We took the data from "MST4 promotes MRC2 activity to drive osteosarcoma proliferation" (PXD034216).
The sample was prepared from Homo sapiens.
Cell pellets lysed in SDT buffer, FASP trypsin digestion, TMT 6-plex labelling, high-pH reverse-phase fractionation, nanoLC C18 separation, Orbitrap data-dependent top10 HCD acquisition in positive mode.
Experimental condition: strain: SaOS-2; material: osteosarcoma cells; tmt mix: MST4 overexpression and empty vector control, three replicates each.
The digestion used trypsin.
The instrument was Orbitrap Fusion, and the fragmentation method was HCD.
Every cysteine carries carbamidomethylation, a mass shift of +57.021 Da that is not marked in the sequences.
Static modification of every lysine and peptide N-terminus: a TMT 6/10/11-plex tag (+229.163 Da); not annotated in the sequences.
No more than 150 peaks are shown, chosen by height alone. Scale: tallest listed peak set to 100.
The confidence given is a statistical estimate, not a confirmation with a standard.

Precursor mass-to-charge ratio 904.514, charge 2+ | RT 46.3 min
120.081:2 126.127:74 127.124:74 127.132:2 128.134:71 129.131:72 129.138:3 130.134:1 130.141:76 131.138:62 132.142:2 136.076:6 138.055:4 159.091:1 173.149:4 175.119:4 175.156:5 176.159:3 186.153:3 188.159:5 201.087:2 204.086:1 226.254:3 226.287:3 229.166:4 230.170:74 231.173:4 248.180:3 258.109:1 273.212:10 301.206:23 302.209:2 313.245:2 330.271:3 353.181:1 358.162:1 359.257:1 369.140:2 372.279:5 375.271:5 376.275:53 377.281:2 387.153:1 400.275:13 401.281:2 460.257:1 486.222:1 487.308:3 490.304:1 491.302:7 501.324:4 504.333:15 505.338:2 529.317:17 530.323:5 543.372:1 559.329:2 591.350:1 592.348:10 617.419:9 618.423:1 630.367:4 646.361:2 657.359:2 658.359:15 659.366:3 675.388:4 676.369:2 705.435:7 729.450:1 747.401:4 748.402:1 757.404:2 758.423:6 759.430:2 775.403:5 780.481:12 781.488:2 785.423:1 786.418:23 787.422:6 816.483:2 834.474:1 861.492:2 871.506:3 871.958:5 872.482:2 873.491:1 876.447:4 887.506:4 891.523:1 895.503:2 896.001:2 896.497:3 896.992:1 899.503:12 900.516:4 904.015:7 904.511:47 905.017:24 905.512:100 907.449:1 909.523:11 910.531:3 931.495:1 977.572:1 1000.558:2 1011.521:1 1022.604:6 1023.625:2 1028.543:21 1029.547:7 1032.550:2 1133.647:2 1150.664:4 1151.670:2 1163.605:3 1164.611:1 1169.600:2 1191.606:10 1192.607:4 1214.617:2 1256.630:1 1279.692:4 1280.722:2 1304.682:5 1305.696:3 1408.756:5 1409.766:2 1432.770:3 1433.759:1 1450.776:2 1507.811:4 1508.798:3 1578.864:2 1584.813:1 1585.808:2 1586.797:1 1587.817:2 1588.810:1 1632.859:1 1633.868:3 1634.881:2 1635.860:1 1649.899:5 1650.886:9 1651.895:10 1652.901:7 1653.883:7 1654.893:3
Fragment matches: 376.275: y(1) +K | 504.333: y(2) +Q | 617.419: y(3) +L | 780.481: y(4) +Y | 909.523: y(5) +E | 1022.604: y(6) +I | 1150.664: y(7) +Q | 1408.756: y(9) +EE | 1507.811: y(10) +V | 301.206: b(1) +A | 400.275: b(2) +V | 529.317: b(3) +E | 658.359: b(4) +E | 786.418: b(5) +Q | 899.503: b(6) +I | 1028.543: b(7) +E | 1191.606: b(8) +Y | 1304.682: b(9) +L | 487.308: y(2)-NH3 | 1133.647: y(7)-NH3 | 1011.521: b(7)-NH3 | 273.212: a(1) | 372.279: a(2) | 501.324: a(3) | 630.367: a(4) | 758.423: a(5) | 871.506: a(6) | 1163.605: a(8) | 895.503: prec-H2O++ | 904.511: prec++ | 258.109: EQ internal | 358.162: VEE internal | 369.140: EEQ-H2O internal | 387.153: EEQ internal | 136.076: immonium Y | 230.170: whole tag | 126.127: reporter | 127.124: reporter | 127.132: reporter | 128.134: reporter | 129.131: reporter | 129.138: reporter | 130.134: reporter | 130.141: reporter | 131.138: reporter | 132.142: reporter isotope | 231.173: whole tag isotope | 302.209: b(1) isotope | 377.281: y(1) isotope | 401.281: b(2) isotope | 505.338: y(2) isotope | 530.323: b(3) isotope | 618.423: y(3) isotope | 659.366: b(4) isotope | 759.430: a(5) isotope | 781.488: y(4) isotope | 787.422: b(5) isotope | 896.001: prec-H2O++ isotope | 896.497: prec-H2O++ 2nd isotope | 896.992: prec-H2O++ 3rd isotope | 905.017: prec++ isotope | 910.531: y(5) isotope | 1029.547: b(7) isotope | 1151.670: y(7) isotope | 1164.611: a(8) isotope | 1192.607: b(8) isotope | 1305.696: b(9) isotope | 1409.766: y(9) isotope
Peptide call: AVEEQIEYLQK
P(correct): 0.99
Molecular formula: C76[13C]8H136N16[15N]2O25; Theoretical neutral mass: 1807.0133 Da; Matched intensity: 74%; Bonds covered: 10 of 10; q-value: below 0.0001; Protein: E3 ubiquitin-protein ligase BRE1A (RNF20, Q5VTR2); Residues: 706-716; Taxon: Homo sapiens; Observed mass: 1807.013 Da